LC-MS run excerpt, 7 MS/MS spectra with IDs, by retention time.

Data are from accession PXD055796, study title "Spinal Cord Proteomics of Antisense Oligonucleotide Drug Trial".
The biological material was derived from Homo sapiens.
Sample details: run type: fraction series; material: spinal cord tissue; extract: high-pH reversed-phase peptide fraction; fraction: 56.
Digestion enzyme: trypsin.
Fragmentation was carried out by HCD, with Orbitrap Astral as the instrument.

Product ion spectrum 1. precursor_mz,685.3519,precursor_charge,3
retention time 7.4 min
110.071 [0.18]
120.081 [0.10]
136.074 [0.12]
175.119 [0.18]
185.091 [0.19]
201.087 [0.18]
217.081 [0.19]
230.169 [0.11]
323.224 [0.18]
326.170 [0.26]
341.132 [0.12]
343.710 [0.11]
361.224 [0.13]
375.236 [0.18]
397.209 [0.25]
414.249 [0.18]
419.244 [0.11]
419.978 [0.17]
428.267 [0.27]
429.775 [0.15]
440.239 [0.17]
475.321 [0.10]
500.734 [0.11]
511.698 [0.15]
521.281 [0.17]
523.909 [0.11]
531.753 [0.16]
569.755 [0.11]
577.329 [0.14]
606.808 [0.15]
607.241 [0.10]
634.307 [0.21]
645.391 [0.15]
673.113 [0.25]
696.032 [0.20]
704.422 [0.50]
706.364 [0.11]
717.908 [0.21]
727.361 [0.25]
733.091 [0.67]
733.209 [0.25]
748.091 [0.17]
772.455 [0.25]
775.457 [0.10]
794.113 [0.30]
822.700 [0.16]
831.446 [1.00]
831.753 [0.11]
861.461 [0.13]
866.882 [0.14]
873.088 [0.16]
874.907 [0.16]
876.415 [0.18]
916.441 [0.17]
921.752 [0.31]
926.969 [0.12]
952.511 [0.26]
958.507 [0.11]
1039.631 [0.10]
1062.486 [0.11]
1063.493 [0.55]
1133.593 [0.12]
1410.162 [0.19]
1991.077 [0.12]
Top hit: (+304.21)-LGTSESLPC(+57.02)TAEELSR
ID confidence: fairly confident, 90%
Lower-ranked matches: none close
Precursor mass error: +0.8 ppm
Cleavages seen: 4 of 15
Peak assignments:
110.071 [0.18] "unknown"
120.081 [0.10] "unknown"
136.074 [0.12] "unknown"
175.119 [0.18] "y1"
185.091 [0.19] "unknown"
201.087 [0.18] "unknown"
217.081 [0.19] "unknown"
230.169 [0.11] "unknown"
323.224 [0.18] "unknown"
326.170 [0.26] "unknown"
341.132 [0.12] "unknown"
343.710 [0.11] "unknown"
361.224 [0.13] "unknown"
375.236 [0.18] "y3"
397.209 [0.25] "unknown"
414.249 [0.18] "unknown"
419.244 [0.11] "unknown"
419.978 [0.17] "unknown"
428.267 [0.27] "unknown"
429.775 [0.15] "unknown"
440.239 [0.17] "unknown"
475.321 [0.10] "b2"
500.734 [0.11] "unknown"
511.698 [0.15] "unknown"
521.281 [0.17] "unknown"
523.909 [0.11] "unknown"
531.753 [0.16] "y9++"
569.755 [0.11] "unknown"
577.329 [0.14] "unknown"
606.808 [0.15] "unknown"
607.241 [0.10] "unknown"
634.307 [0.21] "unknown"
645.391 [0.15] "b4-H2O"
673.113 [0.25] "unknown"
696.032 [0.20] "unknown"
704.422 [0.50] "unknown"
706.364 [0.11] "unknown"
717.908 [0.21] "unknown"
727.361 [0.25] "unknown"
733.091 [0.67] "unknown"
733.209 [0.25] "unknown"
748.091 [0.17] "unknown"
772.455 [0.25] "unknown"
775.457 [0.10] "unknown"
794.113 [0.30] "unknown"
822.700 [0.16] "unknown"
831.446 [1.00] "unknown"
831.753 [0.11] "unknown"
861.461 [0.13] "b6-H2O"
866.882 [0.14] "unknown"
873.088 [0.16] "unknown"
874.907 [0.16] "unknown"
876.415 [0.18] "unknown"
916.441 [0.17] "unknown"
921.752 [0.31] "unknown"
926.969 [0.12] "unknown"
952.511 [0.26] "unknown"
958.507 [0.11] "unknown"
1039.631 [0.10] "unknown"
1062.486 [0.11] "y9"
1063.493 [0.55] "unknown"
1133.593 [0.12] "unknown"
1410.162 [0.19] "unknown"
1991.077 [0.12] "unknown"

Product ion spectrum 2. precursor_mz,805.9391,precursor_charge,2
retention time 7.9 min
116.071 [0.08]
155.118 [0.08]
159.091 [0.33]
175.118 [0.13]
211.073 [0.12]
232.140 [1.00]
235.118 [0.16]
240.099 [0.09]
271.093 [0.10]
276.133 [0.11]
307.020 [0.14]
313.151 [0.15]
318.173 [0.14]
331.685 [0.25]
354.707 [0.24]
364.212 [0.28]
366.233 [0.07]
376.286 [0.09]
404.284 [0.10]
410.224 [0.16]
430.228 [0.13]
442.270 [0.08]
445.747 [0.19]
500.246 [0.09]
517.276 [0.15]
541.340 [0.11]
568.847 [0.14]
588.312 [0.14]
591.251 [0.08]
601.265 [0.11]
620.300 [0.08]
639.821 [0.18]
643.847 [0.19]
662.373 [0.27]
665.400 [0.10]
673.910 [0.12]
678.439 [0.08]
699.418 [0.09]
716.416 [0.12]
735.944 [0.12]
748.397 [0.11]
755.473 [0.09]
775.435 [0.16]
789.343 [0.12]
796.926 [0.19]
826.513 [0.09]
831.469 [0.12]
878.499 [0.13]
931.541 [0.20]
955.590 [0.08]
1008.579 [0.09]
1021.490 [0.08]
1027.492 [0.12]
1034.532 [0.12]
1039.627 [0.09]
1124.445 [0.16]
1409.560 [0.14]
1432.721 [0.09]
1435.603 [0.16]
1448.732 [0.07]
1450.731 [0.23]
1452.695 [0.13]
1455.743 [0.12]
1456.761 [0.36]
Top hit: (+304.21)-EVEAVVYLGDGR
ID confidence: fairly confident, 90%
Lower-ranked matches: none close
Precursor mass error: +0.0 ppm
Cleavages seen: 5 of 11
Peak assignments:
116.071 [0.08] "unknown"
155.118 [0.08] "unknown"
159.091 [0.33] "unknown"
175.118 [0.13] "y1"
211.073 [0.12] "unknown"
232.140 [1.00] "y2"
235.118 [0.16] "unknown"
240.099 [0.09] "unknown"
271.093 [0.10] "unknown"
276.133 [0.11] "unknown"
307.020 [0.14] "unknown"
313.151 [0.15] "unknown"
318.173 [0.14] "unknown"
331.685 [0.25] "unknown"
354.707 [0.24] "unknown"
364.212 [0.28] "unknown"
366.233 [0.07] "unknown"
376.286 [0.09] "unknown"
404.284 [0.10] "unknown"
410.224 [0.16] "unknown"
430.228 [0.13] "unknown"
442.270 [0.08] "unknown"
445.747 [0.19] "unknown"
500.246 [0.09] "y5-NH3"
517.276 [0.15] "y5"
541.340 [0.11] "unknown"
568.847 [0.14] "unknown"
588.312 [0.14] "unknown"
591.251 [0.08] "unknown"
601.265 [0.11] "unknown"
620.300 [0.08] "unknown"
639.821 [0.18] "unknown"
643.847 [0.19] "unknown"
662.373 [0.27] "b3"
665.400 [0.10] "unknown"
673.910 [0.12] "unknown"
678.439 [0.08] "unknown"
699.418 [0.09] "unknown"
716.416 [0.12] "unknown"
735.944 [0.12] "unknown"
748.397 [0.11] "unknown"
755.473 [0.09] "unknown"
775.435 [0.16] "unknown"
789.343 [0.12] "unknown"
796.926 [0.19] "precursor-H2O++"
826.513 [0.09] "unknown"
831.469 [0.12] "unknown"
878.499 [0.13] "unknown"
931.541 [0.20] "b6"
955.590 [0.08] "unknown"
1008.579 [0.09] "unknown"
1021.490 [0.08] "unknown"
1027.492 [0.12] "unknown"
1034.532 [0.12] "unknown"
1039.627 [0.09] "unknown"
1124.445 [0.16] "unknown"
1409.560 [0.14] "unknown"
1432.721 [0.09] "unknown"
1435.603 [0.16] "unknown"
1448.732 [0.07] "unknown"
1450.731 [0.23] "unknown"
1452.695 [0.13] "unknown"
1455.743 [0.12] "unknown"
1456.761 [0.36] "unknown"

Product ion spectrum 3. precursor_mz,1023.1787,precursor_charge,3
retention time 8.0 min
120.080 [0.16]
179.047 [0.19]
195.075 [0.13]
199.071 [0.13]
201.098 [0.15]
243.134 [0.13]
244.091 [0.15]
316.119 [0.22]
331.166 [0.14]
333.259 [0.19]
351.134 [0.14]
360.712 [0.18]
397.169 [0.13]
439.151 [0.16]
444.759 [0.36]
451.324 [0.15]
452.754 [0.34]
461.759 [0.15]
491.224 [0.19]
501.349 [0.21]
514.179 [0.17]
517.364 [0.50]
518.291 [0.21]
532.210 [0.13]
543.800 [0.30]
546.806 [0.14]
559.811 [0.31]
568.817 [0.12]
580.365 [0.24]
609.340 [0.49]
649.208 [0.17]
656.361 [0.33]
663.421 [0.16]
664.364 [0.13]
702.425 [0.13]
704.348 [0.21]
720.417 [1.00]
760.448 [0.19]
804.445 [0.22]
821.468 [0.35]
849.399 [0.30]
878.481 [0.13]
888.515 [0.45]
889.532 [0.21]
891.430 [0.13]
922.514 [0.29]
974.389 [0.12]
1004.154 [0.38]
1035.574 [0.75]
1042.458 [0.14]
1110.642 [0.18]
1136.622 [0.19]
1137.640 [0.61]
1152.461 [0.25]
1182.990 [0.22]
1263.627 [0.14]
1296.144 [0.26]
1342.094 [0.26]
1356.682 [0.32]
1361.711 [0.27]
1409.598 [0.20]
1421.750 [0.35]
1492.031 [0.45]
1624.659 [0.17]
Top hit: (+304.21)-VIQNEFTVGEEC(+57.02)ELETM(+15.99)TGEK(+304.21)
ID confidence: fairly confident, 90%
Lower-ranked matches: none close
Precursor mass error: +3.9 ppm
Cleavages seen: 7 of 20
Peak assignments:
120.080 [0.16] "F immonium"
179.047 [0.19] "unknown"
195.075 [0.13] "unknown"
199.071 [0.13] "unknown"
201.098 [0.15] "unknown"
243.134 [0.13] "unknown"
244.091 [0.15] "unknown"
316.119 [0.22] "unknown"
331.166 [0.14] "unknown"
333.259 [0.19] "unknown"
351.134 [0.14] "unknown"
360.712 [0.18] "y4-H2O++"
397.169 [0.13] "unknown"
439.151 [0.16] "unknown"
444.759 [0.36] "unknown"
451.324 [0.15] "y1"
452.754 [0.34] "unknown"
461.759 [0.15] "unknown"
491.224 [0.19] "unknown"
501.349 [0.21] "unknown"
514.179 [0.17] "unknown"
517.364 [0.50] "b2"
518.291 [0.21] "unknown"
532.210 [0.13] "unknown"
543.800 [0.30] "unknown"
546.806 [0.14] "unknown"
559.811 [0.31] "unknown"
568.817 [0.12] "unknown"
580.365 [0.24] "y2"
609.340 [0.49] "unknown"
649.208 [0.17] "unknown"
656.361 [0.33] "unknown"
663.421 [0.16] "unknown"
664.364 [0.13] "unknown"
702.425 [0.13] "unknown"
704.348 [0.21] "unknown"
720.417 [1.00] "y4-H2O"
760.448 [0.19] "unknown"
804.445 [0.22] "unknown"
821.468 [0.35] "y5-CH4SO"
849.399 [0.30] "unknown"
878.481 [0.13] "unknown"
888.515 [0.45] "b5"
889.532 [0.21] "unknown"
891.430 [0.13] "unknown"
922.514 [0.29] "y6-CH4SO"
974.389 [0.12] "unknown"
1004.154 [0.38] "unknown"
1035.574 [0.75] "b6"
1042.458 [0.14] "unknown"
1110.642 [0.18] "unknown"
1136.622 [0.19] "b7"
1137.640 [0.61] "unknown"
1152.461 [0.25] "unknown"
1182.990 [0.22] "unknown"
1263.627 [0.14] "unknown"
1296.144 [0.26] "unknown"
1342.094 [0.26] "unknown"
1356.682 [0.32] "unknown"
1361.711 [0.27] "unknown"
1409.598 [0.20] "unknown"
1421.750 [0.35] "b10"
1492.031 [0.45] "unknown"
1624.659 [0.17] "unknown"

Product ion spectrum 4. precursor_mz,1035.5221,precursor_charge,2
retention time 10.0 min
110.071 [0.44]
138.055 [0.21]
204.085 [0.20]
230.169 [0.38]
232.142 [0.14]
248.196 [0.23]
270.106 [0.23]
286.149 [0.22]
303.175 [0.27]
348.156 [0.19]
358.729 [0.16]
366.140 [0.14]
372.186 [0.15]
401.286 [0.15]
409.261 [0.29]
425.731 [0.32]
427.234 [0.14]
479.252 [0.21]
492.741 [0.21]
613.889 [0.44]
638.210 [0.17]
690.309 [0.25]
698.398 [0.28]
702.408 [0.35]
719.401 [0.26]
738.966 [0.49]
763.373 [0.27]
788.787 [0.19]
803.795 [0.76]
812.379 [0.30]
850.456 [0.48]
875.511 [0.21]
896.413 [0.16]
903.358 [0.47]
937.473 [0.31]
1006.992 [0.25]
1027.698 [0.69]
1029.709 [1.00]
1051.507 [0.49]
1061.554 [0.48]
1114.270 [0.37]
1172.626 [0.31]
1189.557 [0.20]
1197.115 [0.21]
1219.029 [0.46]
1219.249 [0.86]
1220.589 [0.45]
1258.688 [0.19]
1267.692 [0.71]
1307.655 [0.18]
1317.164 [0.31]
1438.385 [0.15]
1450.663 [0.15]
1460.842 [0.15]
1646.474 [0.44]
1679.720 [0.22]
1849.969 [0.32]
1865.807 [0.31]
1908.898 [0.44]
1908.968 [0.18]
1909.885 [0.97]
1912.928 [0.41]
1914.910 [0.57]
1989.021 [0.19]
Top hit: (+304.21)-SLDTESLQEMISEQR
ID confidence: fairly confident, 90%
Lower-ranked matches: none close
Precursor mass error: +1.2 ppm
Cleavages seen: 5 of 14
Peak assignments:
110.071 [0.44] "unknown"
138.055 [0.21] "unknown"
204.085 [0.20] "unknown"
230.169 [0.38] "unknown"
232.142 [0.14] "unknown"
248.196 [0.23] "unknown"
270.106 [0.23] "unknown"
286.149 [0.22] "y2-NH3"
303.175 [0.27] "y2"
348.156 [0.19] "unknown"
358.729 [0.16] "unknown"
366.140 [0.14] "unknown"
372.186 [0.15] "unknown"
401.286 [0.15] "unknown"
409.261 [0.29] "unknown"
425.731 [0.32] "unknown"
427.234 [0.14] "unknown"
479.252 [0.21] "unknown"
492.741 [0.21] "unknown"
613.889 [0.44] "unknown"
638.210 [0.17] "unknown"
690.309 [0.25] "unknown"
698.398 [0.28] "unknown"
702.408 [0.35] "unknown"
719.401 [0.26] "unknown"
738.966 [0.49] "unknown"
763.373 [0.27] "y6"
788.787 [0.19] "unknown"
803.795 [0.76] "unknown"
812.379 [0.30] "unknown"
850.456 [0.48] "b5"
875.511 [0.21] "unknown"
896.413 [0.16] "unknown"
903.358 [0.47] "unknown"
937.473 [0.31] "b6"
1006.992 [0.25] "unknown"
1027.698 [0.69] "unknown"
1029.709 [1.00] "unknown"
1051.507 [0.49] "unknown"
1061.554 [0.48] "unknown"
1114.270 [0.37] "unknown"
1172.626 [0.31] "unknown"
1189.557 [0.20] "unknown"
1197.115 [0.21] "unknown"
1219.029 [0.46] "unknown"
1219.249 [0.86] "unknown"
1220.589 [0.45] "y10"
1258.688 [0.19] "unknown"
1267.692 [0.71] "unknown"
1307.655 [0.18] "b9"
1317.164 [0.31] "unknown"
1438.385 [0.15] "unknown"
1450.663 [0.15] "y12"
1460.842 [0.15] "unknown"
1646.474 [0.44] "unknown"
1679.720 [0.22] "unknown"
1849.969 [0.32] "unknown"
1865.807 [0.31] "unknown"
1908.898 [0.44] "unknown"
1908.968 [0.18] "unknown"
1909.885 [0.97] "unknown"
1912.928 [0.41] "unknown"
1914.910 [0.57] "unknown"
1989.021 [0.19] "unknown"

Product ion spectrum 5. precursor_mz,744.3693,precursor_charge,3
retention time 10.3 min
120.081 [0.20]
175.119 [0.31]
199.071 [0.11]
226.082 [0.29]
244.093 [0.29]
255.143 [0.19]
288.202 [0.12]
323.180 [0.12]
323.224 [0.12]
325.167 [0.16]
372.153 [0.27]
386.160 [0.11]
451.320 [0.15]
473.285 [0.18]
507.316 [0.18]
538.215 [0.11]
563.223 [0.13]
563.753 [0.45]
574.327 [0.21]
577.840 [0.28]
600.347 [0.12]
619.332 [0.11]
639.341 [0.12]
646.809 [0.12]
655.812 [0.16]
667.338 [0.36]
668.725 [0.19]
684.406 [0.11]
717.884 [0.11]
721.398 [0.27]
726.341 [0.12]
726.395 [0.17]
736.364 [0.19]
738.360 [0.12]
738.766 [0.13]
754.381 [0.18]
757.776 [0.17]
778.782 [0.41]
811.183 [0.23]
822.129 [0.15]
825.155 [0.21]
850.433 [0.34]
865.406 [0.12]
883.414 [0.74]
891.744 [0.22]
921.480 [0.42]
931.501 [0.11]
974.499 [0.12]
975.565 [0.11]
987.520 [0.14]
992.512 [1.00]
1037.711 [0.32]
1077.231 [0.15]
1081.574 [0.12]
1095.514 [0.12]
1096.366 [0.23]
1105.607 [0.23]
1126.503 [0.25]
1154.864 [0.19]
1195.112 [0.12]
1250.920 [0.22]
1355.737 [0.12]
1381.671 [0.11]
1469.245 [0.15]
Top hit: (+304.21)-TTC(+57.02)SENELAAEFTNAIR
ID confidence: confident, 99%
Lower-ranked matches: none close
Precursor mass error: +0.0 ppm
Cleavages seen: 13 of 16
Peak assignments:
120.081 [0.20] "F immonium"
175.119 [0.31] "y1"
199.071 [0.11] "unknown"
226.082 [0.29] "int(EN-H2O)"
244.093 [0.29] "int(EN)"
255.143 [0.19] "unknown"
288.202 [0.12] "y2"
323.180 [0.12] "unknown"
323.224 [0.12] "unknown"
325.167 [0.16] "unknown"
372.153 [0.27] "unknown"
386.160 [0.11] "unknown"
451.320 [0.15] "unknown"
473.285 [0.18] "y4"
507.316 [0.18] "b2"
538.215 [0.11] "unknown"
563.223 [0.13] "unknown"
563.753 [0.45] "unknown"
574.327 [0.21] "y5"
577.840 [0.28] "unknown"
600.347 [0.12] "unknown"
619.332 [0.11] "unknown"
639.341 [0.12] "a3"
646.809 [0.12] "unknown"
655.812 [0.16] "unknown"
667.338 [0.36] "b3"
668.725 [0.19] "unknown"
684.406 [0.11] "unknown"
717.884 [0.11] "unknown"
721.398 [0.27] "y6"
726.341 [0.12] "unknown"
726.395 [0.17] "unknown"
736.364 [0.19] "b4-H2O"
738.360 [0.12] "precursor-H2O+++"
738.766 [0.13] "unknown"
754.381 [0.18] "b4"
757.776 [0.17] "unknown"
778.782 [0.41] "unknown"
811.183 [0.23] "unknown"
822.129 [0.15] "unknown"
825.155 [0.21] "unknown"
850.433 [0.34] "y7"
865.406 [0.12] "b5-H2O"
883.414 [0.74] "b5"
891.744 [0.22] "unknown"
921.480 [0.42] "y8"
931.501 [0.11] "unknown"
974.499 [0.12] "y9-H2O"
975.565 [0.11] "unknown"
987.520 [0.14] "unknown"
992.512 [1.00] "y9"
1037.711 [0.32] "unknown"
1077.231 [0.15] "unknown"
1081.574 [0.12] "unknown"
1095.514 [0.12] "unknown"
1096.366 [0.23] "unknown"
1105.607 [0.23] "y10"
1126.503 [0.25] "b7"
1154.864 [0.19] "unknown"
1195.112 [0.12] "unknown"
1250.920 [0.22] "unknown"
1355.737 [0.12] "unknown"
1381.671 [0.11] "b10"
1469.245 [0.15] "unknown"

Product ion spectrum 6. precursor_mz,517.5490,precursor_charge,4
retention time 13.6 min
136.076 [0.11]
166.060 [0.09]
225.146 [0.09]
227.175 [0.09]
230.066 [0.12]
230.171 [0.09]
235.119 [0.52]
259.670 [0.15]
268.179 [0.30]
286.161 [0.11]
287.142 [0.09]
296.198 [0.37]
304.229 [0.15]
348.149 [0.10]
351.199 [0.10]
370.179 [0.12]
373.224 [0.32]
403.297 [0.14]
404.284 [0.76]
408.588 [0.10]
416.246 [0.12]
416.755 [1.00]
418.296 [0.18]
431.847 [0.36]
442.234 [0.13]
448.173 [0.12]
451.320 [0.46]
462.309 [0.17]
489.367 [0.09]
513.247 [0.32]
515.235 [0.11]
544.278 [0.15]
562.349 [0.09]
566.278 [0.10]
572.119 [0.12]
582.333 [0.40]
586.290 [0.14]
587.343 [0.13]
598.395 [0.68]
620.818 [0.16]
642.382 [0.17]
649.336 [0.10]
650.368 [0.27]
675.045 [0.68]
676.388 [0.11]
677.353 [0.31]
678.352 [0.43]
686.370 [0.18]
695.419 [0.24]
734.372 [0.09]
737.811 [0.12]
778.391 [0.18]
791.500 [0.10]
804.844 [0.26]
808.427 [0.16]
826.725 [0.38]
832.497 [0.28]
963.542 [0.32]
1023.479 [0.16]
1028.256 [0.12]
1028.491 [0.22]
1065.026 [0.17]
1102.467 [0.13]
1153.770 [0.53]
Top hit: (+304.21)-VGGC(+57.02)LLSLMPHFK(+304.21)
ID confidence: confident, 99%
Lower-ranked matches: none close
Precursor mass error: +0.1 ppm
Cleavages seen: 7 of 12
Peak assignments:
136.076 [0.11] "unknown"
166.060 [0.09] "unknown"
225.146 [0.09] "unknown"
227.175 [0.09] "unknown"
230.066 [0.12] "unknown"
230.171 [0.09] "unknown"
235.119 [0.52] "unknown"
259.670 [0.15] "unknown"
268.179 [0.30] "unknown"
286.161 [0.11] "unknown"
287.142 [0.09] "unknown"
296.198 [0.37] "unknown"
304.229 [0.15] "unknown"
348.149 [0.10] "unknown"
351.199 [0.10] "unknown"
370.179 [0.12] "unknown"
373.224 [0.32] "unknown"
403.297 [0.14] "unknown"
404.284 [0.76] "b1"
408.588 [0.10] "unknown"
416.246 [0.12] "unknown"
416.755 [1.00] "y4++"
418.296 [0.18] "unknown"
431.847 [0.36] "unknown"
442.234 [0.13] "unknown"
448.173 [0.12] "unknown"
451.320 [0.46] "y1"
462.309 [0.17] "unknown"
489.367 [0.09] "unknown"
513.247 [0.32] "unknown"
515.235 [0.11] "unknown"
544.278 [0.15] "unknown"
562.349 [0.09] "unknown"
566.278 [0.10] "unknown"
572.119 [0.12] "unknown"
582.333 [0.40] "y7++"
586.290 [0.14] "unknown"
587.343 [0.13] "unknown"
598.395 [0.68] "y2"
620.818 [0.16] "unknown"
642.382 [0.17] "unknown"
649.336 [0.10] "unknown"
650.368 [0.27] "unknown"
675.045 [0.68] "unknown"
676.388 [0.11] "unknown"
677.353 [0.31] "unknown"
678.352 [0.43] "b4"
686.370 [0.18] "unknown"
695.419 [0.24] "y9++"
734.372 [0.09] "unknown"
737.811 [0.12] "unknown"
778.391 [0.18] "unknown"
791.500 [0.10] "unknown"
804.844 [0.26] "unknown"
808.427 [0.16] "unknown"
826.725 [0.38] "unknown"
832.497 [0.28] "y4"
963.542 [0.32] "y5"
1023.479 [0.16] "unknown"
1028.256 [0.12] "unknown"
1028.491 [0.22] "unknown"
1065.026 [0.17] "unknown"
1102.467 [0.13] "unknown"
1153.770 [0.53] "unknown"

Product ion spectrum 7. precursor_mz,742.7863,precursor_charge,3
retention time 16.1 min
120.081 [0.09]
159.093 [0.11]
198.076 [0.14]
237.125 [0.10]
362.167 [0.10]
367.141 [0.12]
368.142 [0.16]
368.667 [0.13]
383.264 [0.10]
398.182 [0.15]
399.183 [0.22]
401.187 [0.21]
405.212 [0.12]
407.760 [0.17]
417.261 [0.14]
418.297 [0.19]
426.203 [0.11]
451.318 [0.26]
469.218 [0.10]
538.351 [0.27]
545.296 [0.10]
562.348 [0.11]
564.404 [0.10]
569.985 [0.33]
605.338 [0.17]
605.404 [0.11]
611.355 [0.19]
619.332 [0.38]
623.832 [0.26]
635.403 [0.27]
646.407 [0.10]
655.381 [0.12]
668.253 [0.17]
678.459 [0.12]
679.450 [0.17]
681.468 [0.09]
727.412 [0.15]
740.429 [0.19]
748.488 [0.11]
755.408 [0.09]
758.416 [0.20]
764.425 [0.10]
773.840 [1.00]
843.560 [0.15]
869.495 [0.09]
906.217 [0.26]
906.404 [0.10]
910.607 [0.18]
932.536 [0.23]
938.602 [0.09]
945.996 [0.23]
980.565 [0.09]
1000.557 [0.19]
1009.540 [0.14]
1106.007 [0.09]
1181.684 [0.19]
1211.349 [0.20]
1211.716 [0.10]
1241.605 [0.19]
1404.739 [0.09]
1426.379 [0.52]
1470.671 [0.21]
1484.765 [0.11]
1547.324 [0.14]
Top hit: (+304.21)-LIFLFNEPSLIPSK(+304.21)
ID confidence: confident, 99%
Lower-ranked matches: none close
Precursor mass error: +2.2 ppm
Cleavages seen: 7 of 13
Peak assignments:
120.081 [0.09] "F immonium"
159.093 [0.11] "unknown"
198.076 [0.14] "unknown"
237.125 [0.10] "unknown"
362.167 [0.10] "unknown"
367.141 [0.12] "unknown"
368.142 [0.16] "unknown"
368.667 [0.13] "unknown"
383.264 [0.10] "unknown"
398.182 [0.15] "unknown"
399.183 [0.22] "unknown"
401.187 [0.21] "unknown"
405.212 [0.12] "unknown"
407.760 [0.17] "unknown"
417.261 [0.14] "unknown"
418.297 [0.19] "b1"
426.203 [0.11] "unknown"
451.318 [0.26] "y1"
469.218 [0.10] "unknown"
538.351 [0.27] "y2"
545.296 [0.10] "unknown"
562.348 [0.11] "unknown"
564.404 [0.10] "unknown"
569.985 [0.33] "unknown"
605.338 [0.17] "unknown"
605.404 [0.11] "unknown"
611.355 [0.19] "unknown"
619.332 [0.38] "unknown"
623.832 [0.26] "unknown"
635.403 [0.27] "y3"
646.407 [0.10] "unknown"
655.381 [0.12] "unknown"
668.253 [0.17] "unknown"
678.459 [0.12] "unknown"
679.450 [0.17] "unknown"
681.468 [0.09] "unknown"
727.412 [0.15] "unknown"
740.429 [0.19] "unknown"
748.488 [0.11] "y4"
755.408 [0.09] "unknown"
758.416 [0.20] "unknown"
764.425 [0.10] "unknown"
773.840 [1.00] "unknown"
843.560 [0.15] "y5-H2O"
869.495 [0.09] "unknown"
906.217 [0.26] "unknown"
906.404 [0.10] "unknown"
910.607 [0.18] "a5"
932.536 [0.23] "unknown"
938.602 [0.09] "b5"
945.996 [0.23] "unknown"
980.565 [0.09] "unknown"
1000.557 [0.19] "unknown"
1009.540 [0.14] "unknown"
1106.007 [0.09] "unknown"
1181.684 [0.19] "b7"
1211.349 [0.20] "unknown"
1211.716 [0.10] "unknown"
1241.605 [0.19] "unknown"
1404.739 [0.09] "unknown"
1426.379 [0.52] "unknown"
1470.671 [0.21] "unknown"
1484.765 [0.11] "unknown"
1547.324 [0.14] "unknown"